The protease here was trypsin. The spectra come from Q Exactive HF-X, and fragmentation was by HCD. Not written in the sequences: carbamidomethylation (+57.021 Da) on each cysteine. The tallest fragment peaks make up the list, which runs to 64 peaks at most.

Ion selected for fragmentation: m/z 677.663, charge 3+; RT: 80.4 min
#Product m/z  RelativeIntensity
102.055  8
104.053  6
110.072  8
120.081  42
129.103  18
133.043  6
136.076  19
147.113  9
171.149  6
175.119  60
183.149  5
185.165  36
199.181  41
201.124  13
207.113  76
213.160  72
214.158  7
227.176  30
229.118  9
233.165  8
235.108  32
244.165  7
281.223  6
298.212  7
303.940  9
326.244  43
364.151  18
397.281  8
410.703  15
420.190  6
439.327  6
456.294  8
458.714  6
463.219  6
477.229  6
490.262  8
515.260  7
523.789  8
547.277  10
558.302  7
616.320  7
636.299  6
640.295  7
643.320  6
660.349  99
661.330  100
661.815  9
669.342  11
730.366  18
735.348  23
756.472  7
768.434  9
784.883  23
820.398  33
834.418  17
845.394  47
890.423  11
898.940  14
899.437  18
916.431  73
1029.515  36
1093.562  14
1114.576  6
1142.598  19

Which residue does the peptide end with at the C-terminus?
Lysine, written K.

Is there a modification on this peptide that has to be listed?
No modifications to list.

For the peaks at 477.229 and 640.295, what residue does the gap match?
The gap is 163.066, which matches tyrosine (Y), residue mass 163.063.

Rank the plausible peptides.
SFEVVFNDPEKVYGSGEK (99%)

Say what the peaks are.
y1 147.11
y5 477.23
y6 640.30
y10 1093.56
y10++ 547.28
y12++ 661.82
y13++ 735.35
y14++ 784.88
y15++ 834.42
y16++ 898.94
b2 235.11
b3 364.15
b4 463.22
y1-H2O 129.10
y16-NH3++ 890.42
a2 207.11
imm(E) 102.06
imm(F) 120.08
imm(Y) 136.08
y16++ isotope 899.44

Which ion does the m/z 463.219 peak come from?
Peak m/z 463.219 -> b4: the first 4 residues (SFEV), charge 1+.